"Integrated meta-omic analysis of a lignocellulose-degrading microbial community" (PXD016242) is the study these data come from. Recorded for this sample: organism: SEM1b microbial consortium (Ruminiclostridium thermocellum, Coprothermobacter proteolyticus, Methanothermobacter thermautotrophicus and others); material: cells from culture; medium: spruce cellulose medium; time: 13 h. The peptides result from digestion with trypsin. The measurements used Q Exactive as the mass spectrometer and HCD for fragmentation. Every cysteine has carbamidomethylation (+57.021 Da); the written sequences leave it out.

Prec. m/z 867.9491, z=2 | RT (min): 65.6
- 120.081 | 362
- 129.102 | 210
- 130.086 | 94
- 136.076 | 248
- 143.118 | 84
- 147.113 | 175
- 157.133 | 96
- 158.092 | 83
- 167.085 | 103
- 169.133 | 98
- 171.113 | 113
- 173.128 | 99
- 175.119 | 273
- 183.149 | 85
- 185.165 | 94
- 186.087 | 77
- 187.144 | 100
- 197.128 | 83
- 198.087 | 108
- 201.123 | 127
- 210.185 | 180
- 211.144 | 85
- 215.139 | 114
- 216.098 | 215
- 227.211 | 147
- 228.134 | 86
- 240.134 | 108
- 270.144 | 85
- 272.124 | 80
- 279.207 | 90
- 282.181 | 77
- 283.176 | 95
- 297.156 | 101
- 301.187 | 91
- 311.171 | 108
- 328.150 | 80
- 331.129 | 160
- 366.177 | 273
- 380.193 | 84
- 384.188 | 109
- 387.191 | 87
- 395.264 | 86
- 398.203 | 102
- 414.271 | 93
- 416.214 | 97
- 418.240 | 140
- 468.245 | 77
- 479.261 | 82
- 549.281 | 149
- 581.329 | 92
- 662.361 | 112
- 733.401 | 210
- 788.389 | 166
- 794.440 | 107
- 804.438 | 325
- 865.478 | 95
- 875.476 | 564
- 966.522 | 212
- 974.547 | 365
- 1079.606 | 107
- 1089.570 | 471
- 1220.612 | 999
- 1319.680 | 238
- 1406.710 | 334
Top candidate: AGSLSVMDVAAAIMGSVR (prob. 0.70); or AGSLSVMDVAAALMGSVR (prob. 0.25)
Observed mass: 1733.884 Da
Peak labels (best match): 143.118 -> int VA-CO, 158.092 -> y1-NH3, 171.113 -> int VA, 173.128 -> int SL-CO, 175.119 -> y1, 198.087 -> b3-H2O, 201.123 -> int SL, 216.098 -> b3, 311.171 -> b4-H2O, 398.203 -> b5-H2O, 416.214 -> b5, 418.240 -> y4, 479.261 -> y10-NH3++, 549.281 -> y5, 662.361 -> y6, 733.401 -> y7, 804.438 -> y8, 875.476 -> y9, 974.547 -> y10, 1089.570 -> y11, 1220.612 -> y12, 1319.680 -> y13, 1406.710 -> y14